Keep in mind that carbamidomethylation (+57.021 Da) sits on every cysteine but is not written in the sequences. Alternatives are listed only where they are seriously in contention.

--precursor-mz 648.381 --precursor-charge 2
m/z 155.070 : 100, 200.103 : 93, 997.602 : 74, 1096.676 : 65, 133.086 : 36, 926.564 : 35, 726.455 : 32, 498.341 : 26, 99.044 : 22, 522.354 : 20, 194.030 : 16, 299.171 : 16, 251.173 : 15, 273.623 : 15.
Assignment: QAHYIVPAKLR, probability 45%
Measured neutral mass: 1294.747 Da
Annotated peaks:
| m/z | ion |
|---|---|
| 200.10 | b2 |
| 1096.68 | y9 |

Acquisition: Source species: Verticillium dahliae JR2. Experimental condition: strain: JR2; material: mycelium; medium: potato dextrose medium; time: 72 h growth; extract: GFP-Trap affinity pull-down. Digestion was done with trypsin. MS/MS acquired on Q Exactive HF. Charge deconvolution was applied to those fragments whose charge was readable.